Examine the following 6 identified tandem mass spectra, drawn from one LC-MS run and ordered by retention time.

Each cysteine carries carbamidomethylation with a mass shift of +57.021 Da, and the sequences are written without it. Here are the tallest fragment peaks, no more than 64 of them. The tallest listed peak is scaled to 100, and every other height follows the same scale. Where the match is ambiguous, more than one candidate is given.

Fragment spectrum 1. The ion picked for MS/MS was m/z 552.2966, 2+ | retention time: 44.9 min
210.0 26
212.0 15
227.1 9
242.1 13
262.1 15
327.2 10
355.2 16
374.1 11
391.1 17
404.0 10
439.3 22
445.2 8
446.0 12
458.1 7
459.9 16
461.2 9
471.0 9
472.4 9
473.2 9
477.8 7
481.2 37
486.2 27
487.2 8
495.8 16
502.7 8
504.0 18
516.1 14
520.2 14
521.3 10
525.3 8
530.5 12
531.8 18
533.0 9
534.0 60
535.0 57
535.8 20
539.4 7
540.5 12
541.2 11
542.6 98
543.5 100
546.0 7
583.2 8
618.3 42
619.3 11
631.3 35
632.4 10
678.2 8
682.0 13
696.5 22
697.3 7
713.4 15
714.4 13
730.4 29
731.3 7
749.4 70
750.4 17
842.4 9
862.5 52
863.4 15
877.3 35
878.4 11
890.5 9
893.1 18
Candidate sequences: {"AAVLMNLESR": "very strong"}
Calculated mass: 1102.5805 Da | Neutral mass: 1102.579 Da
Ion assignments: 242.1 b3; 262.1 y2; 327.2 a4; 355.2 b4; 374.1 y3-NH3; 391.1 y3; 481.2 y8^2; 486.2 b5; 543.5 precursor-H2O^2; 583.2 b6-NH3; 618.3 y5; 619.3 y5 isotope; 713.4 b7; 749.4 y6; 750.4 y6 isotope; 842.4 b8; 862.5 y7; 863.4 y7 isotope

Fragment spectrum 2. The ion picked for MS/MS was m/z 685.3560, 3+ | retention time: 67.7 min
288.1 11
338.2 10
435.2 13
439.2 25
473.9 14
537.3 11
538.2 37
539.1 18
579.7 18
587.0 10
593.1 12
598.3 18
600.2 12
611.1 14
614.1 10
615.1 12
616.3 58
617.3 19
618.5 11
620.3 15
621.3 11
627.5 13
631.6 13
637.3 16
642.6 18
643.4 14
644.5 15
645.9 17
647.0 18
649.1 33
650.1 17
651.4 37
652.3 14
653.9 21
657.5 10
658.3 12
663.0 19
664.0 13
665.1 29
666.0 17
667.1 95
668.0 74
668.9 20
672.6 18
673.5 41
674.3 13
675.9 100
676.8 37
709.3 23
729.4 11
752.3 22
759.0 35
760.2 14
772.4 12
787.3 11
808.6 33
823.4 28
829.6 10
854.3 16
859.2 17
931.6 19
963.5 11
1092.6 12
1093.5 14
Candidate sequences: {"LLATSGVFAADNAADVVTYR": "strong"}
Calculated mass: 2053.0480 Da | Neutral mass: 2053.046 Da
Ion assignments: 338.2 y2; 439.2 y3; 538.2 y4; 598.3 y11^2; 616.3 b13^2; 620.3 y5-NH3; 637.3 y5; 709.3 b15^2; 752.3 y6; 759.0 b16^2; 808.6 b17^2; 823.4 y7; 931.6 b19-H2O^2 or b10

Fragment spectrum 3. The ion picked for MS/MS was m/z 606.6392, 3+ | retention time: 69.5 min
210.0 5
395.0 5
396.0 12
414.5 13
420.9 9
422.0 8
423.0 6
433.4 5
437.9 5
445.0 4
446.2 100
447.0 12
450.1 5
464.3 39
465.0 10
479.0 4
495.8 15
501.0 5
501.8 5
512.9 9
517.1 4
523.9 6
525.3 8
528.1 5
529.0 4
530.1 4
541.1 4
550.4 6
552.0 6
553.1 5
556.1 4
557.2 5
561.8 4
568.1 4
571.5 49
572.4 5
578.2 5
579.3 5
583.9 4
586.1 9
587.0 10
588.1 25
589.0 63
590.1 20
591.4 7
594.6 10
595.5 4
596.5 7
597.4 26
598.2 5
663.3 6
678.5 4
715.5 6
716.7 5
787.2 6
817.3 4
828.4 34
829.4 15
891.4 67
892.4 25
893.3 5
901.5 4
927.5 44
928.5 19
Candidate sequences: {"LMGDLGQIVPMNYNPR": "strong"}
Calculated mass: 1816.8964 Da | Neutral mass: 1816.896 Da
Ion assignments: 414.5 b8^2; 446.2 y7^2; 464.3 b9^2; 495.8 y8^2; 512.9 b10^2; 587.0 b6; 663.3 y5; 715.5 b7; 828.4 b8; 829.4 b8 isotope; 891.4 y7; 892.4 y7 isotope; 927.5 b9; 928.5 b9 isotope

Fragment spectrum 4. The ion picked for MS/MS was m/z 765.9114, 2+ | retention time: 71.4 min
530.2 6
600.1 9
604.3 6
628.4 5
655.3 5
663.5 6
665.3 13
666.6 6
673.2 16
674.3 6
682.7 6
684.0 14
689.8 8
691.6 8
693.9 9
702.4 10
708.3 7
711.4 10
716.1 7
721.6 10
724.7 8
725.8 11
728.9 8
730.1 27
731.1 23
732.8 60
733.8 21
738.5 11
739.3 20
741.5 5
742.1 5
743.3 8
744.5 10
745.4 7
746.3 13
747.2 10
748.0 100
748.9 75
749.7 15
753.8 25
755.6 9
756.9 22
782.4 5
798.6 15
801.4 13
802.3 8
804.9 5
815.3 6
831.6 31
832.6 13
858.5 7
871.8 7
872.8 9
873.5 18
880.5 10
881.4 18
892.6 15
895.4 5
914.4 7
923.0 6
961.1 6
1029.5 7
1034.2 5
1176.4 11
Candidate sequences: {"LQLFDLGASGDGPLK": "strong"}
Calculated mass: 1529.8090 Da | Neutral mass: 1529.808 Da
Ion assignments: 600.1 b5-NH3; 655.3 y7-H2O; 673.2 y7; 674.3 y7 isotope; 702.4 a6; 730.1 b6; 756.9 precursor-H2O^2; 801.4 y9; 802.3 y9 isotope; 858.5 b8; 914.4 y10; 1029.5 y11; 1176.4 y12

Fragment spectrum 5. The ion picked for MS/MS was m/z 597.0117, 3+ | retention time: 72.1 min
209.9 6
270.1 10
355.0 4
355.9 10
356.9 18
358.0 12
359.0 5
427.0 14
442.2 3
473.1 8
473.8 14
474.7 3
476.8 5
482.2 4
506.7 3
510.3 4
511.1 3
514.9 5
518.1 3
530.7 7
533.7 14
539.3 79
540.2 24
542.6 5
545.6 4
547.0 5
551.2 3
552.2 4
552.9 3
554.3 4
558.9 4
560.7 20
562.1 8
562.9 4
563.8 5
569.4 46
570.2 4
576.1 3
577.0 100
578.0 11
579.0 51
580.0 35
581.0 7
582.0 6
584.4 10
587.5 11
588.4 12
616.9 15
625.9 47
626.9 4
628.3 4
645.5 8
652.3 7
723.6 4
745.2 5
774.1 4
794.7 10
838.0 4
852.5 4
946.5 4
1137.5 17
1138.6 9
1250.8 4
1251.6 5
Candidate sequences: {"ELTGVQPLVEALPPVAR": "very strong"}
Calculated mass: 1788.0145 Da | Neutral mass: 1788.013 Da
Ion assignments: 270.1 y5^2; 427.0 y8^2; 442.2 y4; 482.2 b5-H2O; 533.7 b10^2; 539.3 y5; 540.2 y5 isotope; 560.7 b11-H2O^2 or b11-NH3^2; 569.4 b11^2; 616.9 b12-H2O^2; 625.9 b12^2; 628.3 b6; 645.5 y12^2; 652.3 y6; 774.1 y15^2; 852.5 y8; 1137.5 b11; 1138.6 b11 isotope; 1250.8 b12

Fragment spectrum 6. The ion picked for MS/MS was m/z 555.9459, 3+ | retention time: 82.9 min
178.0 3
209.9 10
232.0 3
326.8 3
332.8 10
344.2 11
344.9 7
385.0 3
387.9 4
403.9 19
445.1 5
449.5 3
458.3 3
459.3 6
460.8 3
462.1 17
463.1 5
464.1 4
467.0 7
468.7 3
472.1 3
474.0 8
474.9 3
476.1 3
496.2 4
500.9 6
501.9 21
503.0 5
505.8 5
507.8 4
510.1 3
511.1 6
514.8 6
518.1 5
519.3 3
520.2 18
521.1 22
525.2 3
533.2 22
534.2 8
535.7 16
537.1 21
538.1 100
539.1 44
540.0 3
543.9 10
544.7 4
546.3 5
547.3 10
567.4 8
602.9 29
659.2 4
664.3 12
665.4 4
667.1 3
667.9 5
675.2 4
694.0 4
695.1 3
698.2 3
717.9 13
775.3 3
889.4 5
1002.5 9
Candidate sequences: {"NFNSVLVDLMAETGR": "strong"}
Calculated mass: 1664.8192 Da | Neutral mass: 1664.816 Da
Ion assignments: 332.8 y6^2; 462.1 y4; 496.2 y9^2; 501.9 b9^2; 533.2 y5; 543.9 y10-H2O^2; 567.4 b10^2; 664.3 y6; 665.4 y6 isotope; 717.9 b13^2; 889.4 b8; 1002.5 b9

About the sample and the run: Protease used: trypsin. Fragmentation: CID. Fragments were measured at unit resolution, so match them within 0.5 m/z.